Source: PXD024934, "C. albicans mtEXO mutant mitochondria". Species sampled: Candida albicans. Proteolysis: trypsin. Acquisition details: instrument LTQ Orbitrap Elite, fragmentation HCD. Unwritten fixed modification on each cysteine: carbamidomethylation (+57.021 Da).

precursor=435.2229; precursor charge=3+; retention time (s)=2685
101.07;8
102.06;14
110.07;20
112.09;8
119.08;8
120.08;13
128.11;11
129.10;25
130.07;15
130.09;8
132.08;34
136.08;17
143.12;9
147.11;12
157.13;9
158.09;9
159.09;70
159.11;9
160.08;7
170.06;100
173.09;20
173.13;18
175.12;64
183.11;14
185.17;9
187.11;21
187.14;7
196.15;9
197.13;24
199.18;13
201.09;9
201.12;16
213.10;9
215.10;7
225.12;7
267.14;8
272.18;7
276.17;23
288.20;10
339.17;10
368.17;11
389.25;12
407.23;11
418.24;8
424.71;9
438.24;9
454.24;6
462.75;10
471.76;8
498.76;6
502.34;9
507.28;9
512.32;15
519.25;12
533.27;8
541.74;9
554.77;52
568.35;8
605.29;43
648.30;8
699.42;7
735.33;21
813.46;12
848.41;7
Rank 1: QLDVLSDDKDR
Confidence: firm, 99%
Modifications: none
Intensity explained: 19%
Protein match: Mitochondrial thiamine pyrophosphate carrier 1 (CAALFM_C400820WA, Q59SL4)
Residues: 351-361
Protein's organism: Candida albicans
Labelled peaks:
101.07,a1+
112.09,R-NH3 immonium
158.09,y1-NH3+
175.12,y1+
225.12,b2-NH3+
267.14,y4++
339.17,b3-H2O+
368.17,y6++
418.24,y3+
424.71,y7++
438.24,b4-H2O+
533.27,y4+
648.30,y5+
735.33,y6+
848.41,y7+